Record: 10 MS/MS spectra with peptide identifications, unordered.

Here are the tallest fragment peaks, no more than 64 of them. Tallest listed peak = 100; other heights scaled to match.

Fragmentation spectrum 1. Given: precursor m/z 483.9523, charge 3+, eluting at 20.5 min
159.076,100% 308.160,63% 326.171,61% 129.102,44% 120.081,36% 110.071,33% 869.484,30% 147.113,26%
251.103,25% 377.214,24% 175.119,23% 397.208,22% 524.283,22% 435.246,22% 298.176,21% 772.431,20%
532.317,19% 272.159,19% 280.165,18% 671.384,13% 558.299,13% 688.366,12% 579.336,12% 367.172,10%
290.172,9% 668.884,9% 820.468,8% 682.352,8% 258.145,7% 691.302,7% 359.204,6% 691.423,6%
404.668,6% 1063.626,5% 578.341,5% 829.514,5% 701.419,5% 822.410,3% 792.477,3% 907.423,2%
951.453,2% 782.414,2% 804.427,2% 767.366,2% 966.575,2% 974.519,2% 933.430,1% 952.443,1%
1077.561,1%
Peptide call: LSSVPHKAELQIK
P(correct): 0.90
Mass error: -0.0 ppm
Source protein: Autophagy-related protein 2 homolog B (ATG2B, Q96BY7)
Position in protein: 664-676
Organism: Homo sapiens
Stretches of unproven order: S2-V4, E9-I12
Ions assigned: imm. H 110.071; y1-H2O 129.102; y1 147.113; y9^2+ 532.317; y12^2+ 668.884; y6 701.419; a8 792.477; b8 820.468; y7 829.514; y8 966.575; y9 1063.626

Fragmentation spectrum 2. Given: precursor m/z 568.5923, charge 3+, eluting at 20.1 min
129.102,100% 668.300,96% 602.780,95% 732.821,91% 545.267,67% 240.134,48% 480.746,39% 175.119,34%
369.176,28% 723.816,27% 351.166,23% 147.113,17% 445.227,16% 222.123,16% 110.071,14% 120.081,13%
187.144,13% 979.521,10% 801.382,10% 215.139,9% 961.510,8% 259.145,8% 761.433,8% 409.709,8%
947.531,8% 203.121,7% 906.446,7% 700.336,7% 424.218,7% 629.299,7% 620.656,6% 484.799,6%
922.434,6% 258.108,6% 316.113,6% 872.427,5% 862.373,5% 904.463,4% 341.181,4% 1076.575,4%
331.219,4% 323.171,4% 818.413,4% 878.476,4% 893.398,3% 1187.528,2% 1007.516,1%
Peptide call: [-17.0265]-QKEMDEAATAEERGR
P(correct): 0.99
Mass error: -1.8 ppm
Source protein: Eukaryotic translation initiation factor 4 gamma 1 (EIF4G1, Q04637)
Position in protein: 865-879
Organism: Homo sapiens
Stretches of unproven order: Q1-K2, T9-E11, E12-G14
Ions assigned: y1 175.119; b2-H2O 222.123; b2 240.134; y4^2+ 259.145; DEA internal 316.113; a3 341.181; b3-H2O 351.166; b3 369.176; y7^2+ 409.709; y8^2+ 445.227; y9^2+ 480.746; y10^2+ 545.267; y11^2+ 602.780; y5-NH3 629.299; y12^2+ 668.300; y6-NH3 700.336; y13-H2O^2+ 723.816; y13^2+ 732.821; y7-NH3 801.382; y7 818.413; y8-NH3 872.427; y11-NH3 1187.528

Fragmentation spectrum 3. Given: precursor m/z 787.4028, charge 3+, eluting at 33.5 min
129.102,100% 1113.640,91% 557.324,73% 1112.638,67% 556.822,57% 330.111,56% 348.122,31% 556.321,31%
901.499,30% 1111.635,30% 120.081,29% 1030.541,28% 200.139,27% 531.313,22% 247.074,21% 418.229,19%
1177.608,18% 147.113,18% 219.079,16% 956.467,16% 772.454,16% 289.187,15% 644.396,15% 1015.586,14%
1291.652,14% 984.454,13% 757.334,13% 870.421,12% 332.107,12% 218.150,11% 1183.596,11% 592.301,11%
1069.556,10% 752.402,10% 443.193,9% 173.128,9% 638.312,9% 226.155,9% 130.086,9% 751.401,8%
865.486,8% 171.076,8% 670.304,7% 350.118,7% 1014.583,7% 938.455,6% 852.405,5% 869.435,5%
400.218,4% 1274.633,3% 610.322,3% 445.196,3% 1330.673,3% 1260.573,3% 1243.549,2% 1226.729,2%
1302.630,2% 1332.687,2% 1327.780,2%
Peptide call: AKPKEADESLNFEEQILEAAK
P(correct): 0.99
Mass error: -1.8 ppm
Source protein: Talin-1 (TLN1, Q9Y490)
Position in protein: 2330-2350
Organism: Homo sapiens
Stretches of unproven order: A1-K2, P3-E8
Ions assigned: imm. F 120.081; y1-H2O 129.102; y1-NH3 130.086; y1 147.113; b2 200.139; y2 218.150; y3 289.187; DES internal 332.107; y4-H2O 400.218; y4 418.229; y5 531.313; b11^2+ 592.301; y6 644.396; PKEADE internal 670.304; y7 772.454; b8-NH3 852.405; b8 869.435; y8 901.499; b9-H2O 938.455; b9 956.467; y9 1030.541; b10 1069.556; y10 1177.608; b11 1183.596; y11-NH3 1274.633; y11 1291.652; b12 1330.673

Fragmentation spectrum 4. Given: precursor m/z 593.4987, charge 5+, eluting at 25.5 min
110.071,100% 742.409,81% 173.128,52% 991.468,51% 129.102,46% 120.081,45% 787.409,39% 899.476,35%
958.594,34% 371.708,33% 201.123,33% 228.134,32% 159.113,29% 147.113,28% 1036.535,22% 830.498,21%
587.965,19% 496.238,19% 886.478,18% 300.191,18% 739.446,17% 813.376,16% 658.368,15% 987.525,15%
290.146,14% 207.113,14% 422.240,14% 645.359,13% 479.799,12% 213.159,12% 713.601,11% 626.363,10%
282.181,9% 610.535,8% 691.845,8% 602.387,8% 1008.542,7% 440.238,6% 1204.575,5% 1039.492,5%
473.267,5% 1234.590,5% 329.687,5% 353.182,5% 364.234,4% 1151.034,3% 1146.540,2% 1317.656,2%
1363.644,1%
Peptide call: LSVLIHNSDEHKDIQSC[+57.0215]TVEVHFQK
P(correct): 0.90
Mass error: -1.2 ppm
Source protein: Structural maintenance of chromosomes protein 4 (SMC4, Q9NTJ3)
Position in protein: 142-166
Organism: Homo sapiens
Stretches of unproven order: L1-S2, N7-Q15, S16-C17, V21-H22, F23-Q24
Ions assigned: imm. H 110.071; imm. F 120.081; y1-H2O 129.102; y1 147.113; a2 173.128; b2 201.123; VL internal 213.159; b3-H2O 282.181; b3 300.191; y5^2+ 329.687; LIH internal 364.234; y3 422.240; y5 658.368; y6 787.409; y20^3+ 813.376; y7 886.478; y8 987.525; b18^2+ 1039.492; y19^2+ 1151.034; y10 1234.590

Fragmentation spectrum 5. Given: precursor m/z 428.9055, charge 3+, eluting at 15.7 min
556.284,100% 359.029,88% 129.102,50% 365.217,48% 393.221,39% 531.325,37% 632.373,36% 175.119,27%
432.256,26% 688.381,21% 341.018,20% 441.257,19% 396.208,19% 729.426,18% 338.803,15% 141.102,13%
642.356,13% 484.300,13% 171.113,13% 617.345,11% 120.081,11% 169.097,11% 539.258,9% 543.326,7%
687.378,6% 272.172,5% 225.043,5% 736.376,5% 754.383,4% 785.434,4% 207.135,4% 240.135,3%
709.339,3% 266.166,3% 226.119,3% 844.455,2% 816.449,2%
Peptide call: RGGGIDPTVKER
P(correct): 0.99
Mass error: +0.1 ppm
Source protein: Gem-associated protein 5 (GEMIN5, Q8TEQ6)
Position in protein: 273-284
Organism: Homo sapiens
Stretches of unproven order: R1-I5, K10-E11
Ions assigned: GI internal 171.113; y1 175.119; y4^2+ 266.166; y6^2+ 365.217; y3 432.256; b5 441.257; y4 531.325; b6-NH3 539.258; b6 556.284; y5 632.373; y6 729.426; b8-H2O 736.376; b8 754.383; y7 844.455

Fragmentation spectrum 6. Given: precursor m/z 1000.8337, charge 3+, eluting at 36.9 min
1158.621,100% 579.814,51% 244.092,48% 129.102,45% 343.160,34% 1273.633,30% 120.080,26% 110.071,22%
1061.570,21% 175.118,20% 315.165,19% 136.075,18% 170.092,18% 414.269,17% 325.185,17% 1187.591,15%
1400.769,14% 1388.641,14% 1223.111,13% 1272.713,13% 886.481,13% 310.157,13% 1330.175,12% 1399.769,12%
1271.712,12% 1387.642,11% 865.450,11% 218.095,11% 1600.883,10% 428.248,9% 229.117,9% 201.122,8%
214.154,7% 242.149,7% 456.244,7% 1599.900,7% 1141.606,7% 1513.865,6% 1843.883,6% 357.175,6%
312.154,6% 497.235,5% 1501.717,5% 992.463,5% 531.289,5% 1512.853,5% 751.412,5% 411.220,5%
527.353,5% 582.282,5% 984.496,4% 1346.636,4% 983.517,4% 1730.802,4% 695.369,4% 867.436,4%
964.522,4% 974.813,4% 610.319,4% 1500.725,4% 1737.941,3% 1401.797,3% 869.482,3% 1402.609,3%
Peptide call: GGEVITASFDGETHSIQLPPVNSASFALR
P(correct): 0.90
Mass error: -6.5 ppm
Source protein: Sex comb on midleg-like protein 2 (SCML2, Q9UQR0)
Position in protein: 419-447
Organism: Homo sapiens
Stretches of unproven order: G1-E3, T6-H14, S23-L28
Ions assigned: imm. H 110.071; imm. F 120.080; y1 175.118; SI internal 201.122; IQ-CO internal 214.154; EV internal 229.117; IQ internal 242.149; b3 244.092; a4 315.165; b4 343.160; a5 428.248; b5 456.244; y10^2+ 531.289; y11^2+ 579.814; b7-H2O 610.319; y7 751.412; y8 865.450; y9 964.522; y10 1061.570; y11-NH3 1141.606; y11 1158.621; y12 1271.712; y12 13C 1272.713; y13 1399.769; y13 13C 1400.769; y14 1512.853; y14 13C 1513.865; y15 1599.900

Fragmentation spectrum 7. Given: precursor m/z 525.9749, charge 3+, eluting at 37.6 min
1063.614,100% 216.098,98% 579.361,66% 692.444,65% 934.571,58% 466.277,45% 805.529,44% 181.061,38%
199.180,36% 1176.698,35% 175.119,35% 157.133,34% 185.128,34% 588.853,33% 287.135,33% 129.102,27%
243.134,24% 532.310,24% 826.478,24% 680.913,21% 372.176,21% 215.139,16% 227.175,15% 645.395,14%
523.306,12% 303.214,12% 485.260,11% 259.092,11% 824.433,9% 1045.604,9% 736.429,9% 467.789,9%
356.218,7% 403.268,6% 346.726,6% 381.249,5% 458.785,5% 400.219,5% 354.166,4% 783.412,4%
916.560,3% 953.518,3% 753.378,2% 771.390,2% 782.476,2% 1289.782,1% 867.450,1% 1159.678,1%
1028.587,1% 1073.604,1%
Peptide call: SQALIEELLLYKR
P(correct): 0.99
Mass error: -0.2 ppm
Source protein: Regulation of nuclear pre-mRNA domain-containing protein 2 (RPRD2, Q5VT52)
Position in protein: 190-202
Organism: Homo sapiens
Stretches of unproven order: S1-Q2
Ions assigned: AL-CO internal 157.133; y1 175.119; AL internal 185.128; LI-CO internal 199.180; IE-CO internal 215.139; b2 216.098; LI internal 227.175; IE internal 243.134; EE internal 259.092; b3 287.135; y2 303.214; y5^2+ 346.726; IEE-H2O internal 354.166; LIE internal 356.218; IEE internal 372.176; b4 400.219; y6^2+ 403.268; y7-H2O^2+ 458.785; y3 466.277; y7^2+ 467.789; LIEE internal 485.260; y8-H2O^2+ 523.306; y8^2+ 532.310; y4 579.361; y9^2+ 588.853; y10^2+ 645.395; y11^2+ 680.913; y5 692.444; y12-NH3^2+ 736.429; b7-H2O 753.378; b7 771.390; y6 805.529; b8-NH3 867.450; y7-H2O 916.560; y7 934.571; y8-H2O 1045.604; y8 1063.614; y9-NH3 1159.678; y9 1176.698; y10 1289.782

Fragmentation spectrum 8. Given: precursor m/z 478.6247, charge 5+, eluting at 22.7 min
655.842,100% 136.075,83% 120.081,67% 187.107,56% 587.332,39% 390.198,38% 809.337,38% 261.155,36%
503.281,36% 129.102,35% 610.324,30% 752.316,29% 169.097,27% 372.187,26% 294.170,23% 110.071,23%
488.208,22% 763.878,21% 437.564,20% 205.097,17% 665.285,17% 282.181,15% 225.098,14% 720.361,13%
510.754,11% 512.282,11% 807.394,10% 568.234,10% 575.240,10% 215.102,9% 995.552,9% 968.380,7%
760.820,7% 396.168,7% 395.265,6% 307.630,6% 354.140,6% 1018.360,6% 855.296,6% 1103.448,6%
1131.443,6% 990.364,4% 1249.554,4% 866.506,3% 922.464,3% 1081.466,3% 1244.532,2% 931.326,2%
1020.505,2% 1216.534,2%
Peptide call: ERSDSGGSSSEPFDRHAPAMLR
P(correct): 0.90
Mass error: -0.2 ppm
Source protein: Protein PRRC2A (PRRC2A, P48634)
Position in protein: 757-778
Organism: Homo sapiens
Stretches of unproven order: E1-D4, G6-S8, P12-A17, P18-R22
Ions assigned: imm. H 110.071; imm. F 120.081; y5^2+ 294.170; b6-H2O^2+ 307.630; y11^3+ 437.564; b4 488.208; b5 575.240; y5 587.332; y11^2+ 655.842; y12^2+ 720.361; y13^2+ 763.878; y14^2+ 807.394

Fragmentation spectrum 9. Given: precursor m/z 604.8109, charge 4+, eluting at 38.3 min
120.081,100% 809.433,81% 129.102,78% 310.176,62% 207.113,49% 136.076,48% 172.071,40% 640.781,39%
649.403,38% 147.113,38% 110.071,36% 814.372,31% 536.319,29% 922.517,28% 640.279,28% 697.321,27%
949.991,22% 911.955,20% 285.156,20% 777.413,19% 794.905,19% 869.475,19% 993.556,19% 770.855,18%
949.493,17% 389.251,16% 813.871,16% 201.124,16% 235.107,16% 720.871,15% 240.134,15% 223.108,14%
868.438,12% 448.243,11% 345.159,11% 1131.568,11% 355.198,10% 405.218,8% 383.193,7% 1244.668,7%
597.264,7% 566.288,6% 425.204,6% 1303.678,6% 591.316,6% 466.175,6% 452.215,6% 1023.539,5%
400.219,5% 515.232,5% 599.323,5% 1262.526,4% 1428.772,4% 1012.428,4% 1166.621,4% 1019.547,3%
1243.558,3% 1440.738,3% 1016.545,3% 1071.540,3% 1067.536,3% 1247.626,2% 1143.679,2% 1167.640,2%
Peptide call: NGLSFC[+57.0215]AILHHFRPDLIDYK
P(correct): 0.99
Mass error: -0.5 ppm
Source protein: EH domain-binding protein 1 (EHBP1, Q8NDI1)
Position in protein: 474-493
Organism: Homo sapiens
Stretches of unproven order: N1-G2, S4-F5, A7-I8, R13-I17
Ions assigned: imm. H 110.071; imm. F 120.081; y1-H2O 129.102; imm. Y 136.076; y1 147.113; b2 172.071; b3 285.156; y2 310.176; C[+57.0215]AI internal 345.159; y3 425.204; SFC[+57.0215]A internal 466.175; y11^2+ 720.871; y12^2+ 777.413; y14^2+ 869.475; y15^2+ 949.493; y15^2+ 13C 949.991; y8 1019.547; y9 1166.621; y10 1303.678; y11 1440.738

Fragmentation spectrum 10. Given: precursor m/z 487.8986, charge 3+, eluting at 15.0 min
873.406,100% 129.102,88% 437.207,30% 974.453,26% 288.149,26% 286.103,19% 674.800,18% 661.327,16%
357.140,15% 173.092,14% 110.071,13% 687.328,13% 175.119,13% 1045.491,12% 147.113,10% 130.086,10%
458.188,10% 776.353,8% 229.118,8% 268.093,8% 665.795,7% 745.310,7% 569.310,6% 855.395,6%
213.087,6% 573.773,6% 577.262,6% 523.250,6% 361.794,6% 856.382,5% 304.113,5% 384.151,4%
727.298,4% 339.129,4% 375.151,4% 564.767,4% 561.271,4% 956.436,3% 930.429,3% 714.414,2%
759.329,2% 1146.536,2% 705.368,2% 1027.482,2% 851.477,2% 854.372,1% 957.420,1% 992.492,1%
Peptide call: INSTATPDQDRDK via the M+1 peak
P(correct): 0.90
Stretches of unproven order: I1-S3, Q9-D12
Ions assigned: y1-H2O 129.102; y1-NH3 130.086; y1 147.113; TA internal 173.092; PD internal 213.087; y7^2+ 437.207; y9^2+ 523.250; y10-H2O^2+ 564.767; y10^2+ 573.773; y5 661.327; y12-NH3^2+ 665.795; PDQDRD internal 727.298; y6-NH3 759.329; y6 776.353; y7-H2O 855.395; y7-NH3 856.382; y7 873.406; y8-H2O 956.436; y8-NH3 957.420; y8 974.453; y9-H2O 1027.482; y9 1045.491; y10 1146.536

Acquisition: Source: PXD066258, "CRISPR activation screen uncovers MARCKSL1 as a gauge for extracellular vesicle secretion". Sample organism: Homo sapiens. The study asks how cells balance plasma membrane budding and late endosome fusion in extracellular vesicle release, following up a CRISPRa screen that identified MARCKSL1 as a regulator of CD63 surface display. These runs are gel bands from TurboID proximity biotinylation pull-downs used to find MARCKSL1 interaction partners in human cells. The peptides come from proteins digested with trypsin. Which fragmentation method? HCD.